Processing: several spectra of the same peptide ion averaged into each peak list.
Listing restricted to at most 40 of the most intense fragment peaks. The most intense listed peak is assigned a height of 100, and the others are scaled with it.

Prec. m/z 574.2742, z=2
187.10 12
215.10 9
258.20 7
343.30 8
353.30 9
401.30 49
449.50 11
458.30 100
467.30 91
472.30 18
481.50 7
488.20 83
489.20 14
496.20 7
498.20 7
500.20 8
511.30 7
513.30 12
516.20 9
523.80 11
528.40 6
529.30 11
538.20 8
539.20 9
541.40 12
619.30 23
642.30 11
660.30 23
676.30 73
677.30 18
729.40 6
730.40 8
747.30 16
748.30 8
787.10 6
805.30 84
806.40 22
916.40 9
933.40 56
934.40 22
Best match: TLQEGMSPER
Match probability: 0.99
Elemental formula: C46H78N14O18S; Theoretical neutral mass: 1146.5339 Da; Intensity explained: 87%; Cleavages seen: 7 of 9; Protein match: Enterobactin synthase component F (entF, P11454); Residues whose order the peaks leave open: P8-R10
Fragment ions: 187.10 -> a2; 215.10 -> b2; 343.30 -> b3; 401.30 -> y3; 458.30 -> y8-H2O 2+; 467.30 -> y8 2+; 472.30 -> b4; 488.20 -> y4; 489.20 -> y4 13C; 511.30 -> b5-H2O; 523.80 -> y9 2+; 529.30 -> b5; 619.30 -> y5; 642.30 -> b6-H2O; 660.30 -> b6; 676.30 -> y6; 677.30 -> y6 13C; 729.40 -> b7-H2O; 730.40 -> b7-NH3; 747.30 -> b7; 748.30 -> b7 13C; 805.30 -> y7; 806.40 -> y7 13C; 916.40 -> y8-NH3; 933.40 -> y8; 934.40 -> y8 13C

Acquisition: Species of origin: Escherichia coli. Fragmentation was done with CID. Fragment m/z values are accurate only to about 0.5.